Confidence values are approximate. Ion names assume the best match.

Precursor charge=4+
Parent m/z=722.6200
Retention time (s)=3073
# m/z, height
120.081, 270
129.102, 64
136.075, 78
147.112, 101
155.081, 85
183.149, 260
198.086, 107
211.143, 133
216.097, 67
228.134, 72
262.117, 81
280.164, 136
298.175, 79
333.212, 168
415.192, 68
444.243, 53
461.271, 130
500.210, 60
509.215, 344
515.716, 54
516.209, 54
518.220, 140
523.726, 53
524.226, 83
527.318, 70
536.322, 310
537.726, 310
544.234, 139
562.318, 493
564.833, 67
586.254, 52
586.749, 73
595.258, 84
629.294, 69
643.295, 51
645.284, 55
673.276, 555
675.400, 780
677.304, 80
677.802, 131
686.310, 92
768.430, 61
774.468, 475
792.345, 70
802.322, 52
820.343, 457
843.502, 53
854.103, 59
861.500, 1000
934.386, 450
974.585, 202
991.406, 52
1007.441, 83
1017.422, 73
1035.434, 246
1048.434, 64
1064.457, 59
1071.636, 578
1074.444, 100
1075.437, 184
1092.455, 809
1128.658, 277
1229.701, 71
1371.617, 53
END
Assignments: 147.112 is y1 +K; 333.212 is y3 +SV; 461.271 is y4 +Q; 562.318 is y5 +T; 675.400 is y6 +L; 774.468 is y7 +V; 861.500 is y8 +S; 974.585 is y9 +L; 1071.636 is y10 +P; 536.322 is y10++; 1128.658 is y11 +G; 564.833 is y11++; 1229.701 is y12 +T; 129.102 is y1-H2O; 444.243 is y4-NH3; 527.318 is y10-H2O++; 155.081 is int. GP; 183.149 is int. PL-CO; 198.086 is int. NT-H2O; 211.143 is int. PL; 216.097 is int. NT; 262.117 is int. FN; 280.164 is int. PLS-H2O; 298.175 is int. PLS; 415.192 is int. REE; 544.234 is int. REEE; 120.081 is immonium F
Candidates:
  PEELQKREEEEFNTGPLSVLTQSVK, probable
Modifications: none; Chemical formula: C125H203N33O45; Matched intensity: 54%; Backbone bonds with an ion: 11 of 24; Neutral mass: 2886.451 Da; Residues the ladder does not order: P1-N13, S23-V24

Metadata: Taxonomy: Homo sapiens. MS2 fragmentation method: HCD.